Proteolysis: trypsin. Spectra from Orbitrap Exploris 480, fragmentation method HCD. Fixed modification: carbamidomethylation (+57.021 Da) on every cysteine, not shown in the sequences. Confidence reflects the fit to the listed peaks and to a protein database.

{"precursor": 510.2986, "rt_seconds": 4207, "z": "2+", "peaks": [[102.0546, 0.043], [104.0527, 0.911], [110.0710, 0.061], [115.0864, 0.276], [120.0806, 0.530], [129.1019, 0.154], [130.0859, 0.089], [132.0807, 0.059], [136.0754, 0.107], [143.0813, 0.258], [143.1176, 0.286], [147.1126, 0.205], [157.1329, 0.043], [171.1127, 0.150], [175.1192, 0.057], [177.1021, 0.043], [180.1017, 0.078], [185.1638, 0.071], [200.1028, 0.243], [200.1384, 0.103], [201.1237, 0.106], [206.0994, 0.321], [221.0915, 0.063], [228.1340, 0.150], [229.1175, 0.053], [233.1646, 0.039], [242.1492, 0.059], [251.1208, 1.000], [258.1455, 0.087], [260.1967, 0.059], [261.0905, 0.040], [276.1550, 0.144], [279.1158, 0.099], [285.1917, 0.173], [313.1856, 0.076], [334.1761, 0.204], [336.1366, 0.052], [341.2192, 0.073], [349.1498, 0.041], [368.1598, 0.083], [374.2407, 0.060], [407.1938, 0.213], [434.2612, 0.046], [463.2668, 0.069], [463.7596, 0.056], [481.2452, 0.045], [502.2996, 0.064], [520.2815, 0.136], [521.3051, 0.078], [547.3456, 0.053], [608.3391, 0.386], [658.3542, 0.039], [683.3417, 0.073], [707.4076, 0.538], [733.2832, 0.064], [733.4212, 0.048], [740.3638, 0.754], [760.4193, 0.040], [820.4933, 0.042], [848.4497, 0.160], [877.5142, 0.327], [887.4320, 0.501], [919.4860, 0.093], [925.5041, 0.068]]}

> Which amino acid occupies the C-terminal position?
K (lysine).

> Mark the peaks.
147.1126 y1
260.1967 y2
374.2407 y3
521.3051 y4
608.3391 y5
707.4076 y6
820.4933 y7
877.5142 y8
143.0813 b2
200.1028 b3
313.1856 b4
129.1019 y1-H2O
130.0859 y1-NH3
115.0864 a2
285.1917 a4
242.1492 int. AGL
334.1761 int. VSF
341.2192 int. AGLV
349.1498 int. SFN
120.0806 immonium F

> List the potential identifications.
AAGLVSFNLK - 99%
Apparently also in the isolation window: MFGYLMEK (2+, m/z 509.74): y2 276.1550, b2 279.1158, b3 336.1366, y3 407.1938, y4 520.2815, y5 683.3417, y6 740.3638, y7 887.4320